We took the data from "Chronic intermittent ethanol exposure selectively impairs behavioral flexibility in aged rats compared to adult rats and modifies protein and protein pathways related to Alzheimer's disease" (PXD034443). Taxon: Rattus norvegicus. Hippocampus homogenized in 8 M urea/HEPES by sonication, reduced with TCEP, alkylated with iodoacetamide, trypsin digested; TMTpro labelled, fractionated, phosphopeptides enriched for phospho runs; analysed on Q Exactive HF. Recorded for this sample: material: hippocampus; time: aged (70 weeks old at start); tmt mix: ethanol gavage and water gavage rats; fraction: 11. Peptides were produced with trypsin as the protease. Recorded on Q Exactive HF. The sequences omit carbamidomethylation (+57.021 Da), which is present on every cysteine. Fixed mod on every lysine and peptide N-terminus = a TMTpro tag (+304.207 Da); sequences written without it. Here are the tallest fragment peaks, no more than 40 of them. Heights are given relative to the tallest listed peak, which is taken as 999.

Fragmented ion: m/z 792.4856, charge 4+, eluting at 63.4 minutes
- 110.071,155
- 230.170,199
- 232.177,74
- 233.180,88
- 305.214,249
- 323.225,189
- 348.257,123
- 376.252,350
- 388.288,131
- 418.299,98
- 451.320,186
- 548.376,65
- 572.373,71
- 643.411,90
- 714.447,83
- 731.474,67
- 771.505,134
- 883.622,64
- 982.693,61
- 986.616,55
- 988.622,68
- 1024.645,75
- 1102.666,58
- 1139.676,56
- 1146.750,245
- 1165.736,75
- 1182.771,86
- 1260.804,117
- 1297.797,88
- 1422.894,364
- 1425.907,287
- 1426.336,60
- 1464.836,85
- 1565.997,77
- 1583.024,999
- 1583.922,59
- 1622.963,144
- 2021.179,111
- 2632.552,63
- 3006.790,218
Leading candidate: APVAAKPLTSPLDDAEVKK
Estimated confidence: 0.99
Chemical formula: C119[13C]28H248N26[15N]8O40 | Calculated mass: 3165.9119 Da | Precursor error: +0.4 ppm | Share of listed intensity explained: 37% | Backbone bonds with an ion: 11 of 18 | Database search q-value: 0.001 | Source protein: Vesicle-associated membrane protein-associated protein B (Vapb, Q9Z269) | Protein positions: 150-168 | Taxon: Rattus norvegicus | Cleavage: one end was not made by the enzyme | Residues the ladder does not order: P2-V3, P7-S10, P11-D13, A15-E16
Fragment assignments:
- b1, 376.252
- tag ion, 305.214
- b6, 1146.750
- y1, 451.320
- y9, 1622.963
- internal-PVAAK, 771.505
- a1, 348.257
- y13, 2021.179
- b4, 643.411
- y6, 1297.797
- y5, 1182.771
- b5, 714.447
- y5-NH3, 1165.736
- b3, 572.373
- y2, 883.622
- y3, 982.693